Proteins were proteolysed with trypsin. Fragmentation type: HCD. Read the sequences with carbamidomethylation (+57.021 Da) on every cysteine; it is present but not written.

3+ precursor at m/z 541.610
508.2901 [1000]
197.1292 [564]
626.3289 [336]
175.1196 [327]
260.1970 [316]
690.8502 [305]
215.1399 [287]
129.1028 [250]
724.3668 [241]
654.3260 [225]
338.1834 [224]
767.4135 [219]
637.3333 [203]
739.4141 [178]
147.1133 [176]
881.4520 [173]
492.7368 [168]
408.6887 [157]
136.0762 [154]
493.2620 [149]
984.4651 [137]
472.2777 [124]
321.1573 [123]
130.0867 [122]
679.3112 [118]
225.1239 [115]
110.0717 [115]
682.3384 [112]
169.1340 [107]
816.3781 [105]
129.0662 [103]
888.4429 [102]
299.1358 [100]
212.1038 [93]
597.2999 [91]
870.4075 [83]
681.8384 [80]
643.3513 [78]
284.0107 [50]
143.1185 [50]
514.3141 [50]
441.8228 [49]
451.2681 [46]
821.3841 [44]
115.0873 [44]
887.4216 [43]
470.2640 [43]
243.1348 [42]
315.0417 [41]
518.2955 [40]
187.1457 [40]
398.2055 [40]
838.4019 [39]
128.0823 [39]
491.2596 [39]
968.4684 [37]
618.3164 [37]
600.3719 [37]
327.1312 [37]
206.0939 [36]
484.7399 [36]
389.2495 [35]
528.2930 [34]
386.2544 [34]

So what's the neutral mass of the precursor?
1621.808 Da, found by subtracting 1.00728 from the m/z and multiplying the difference by 3.

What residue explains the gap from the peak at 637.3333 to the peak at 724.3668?
With a residue mass of 87.0320, serine (S) matches the gap of 87.0335.

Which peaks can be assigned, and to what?
508.29 -> y4+; 626.33 -> y11++; 175.12 -> y1+; 690.85 -> y12++; 215.14 -> a2+; 724.37 -> y6+; 654.33 -> b6-H2O+; 338.18 -> y2+; 767.41 -> b7-H2O+; 637.33 -> y5+; 881.45 -> b8-H2O+; 136.08 -> imm. Y; 321.16 -> y2-NH3+; 225.12 -> b2-H2O+; 682.34 -> y12-NH3++; 597.30 -> b5-H2O+; 681.84 -> y12-H2O++; 451.27 -> y3+; 821.38 -> y7-NH3+; 243.13 -> b2+; 838.40 -> y7+; 491.26 -> y4-NH3+

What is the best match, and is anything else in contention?
EIESRGLNSEGLYR (confidence 0.99)

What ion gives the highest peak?
m/z 508.2901 = y4+; the last 4 residues (GLYR), charge 1+.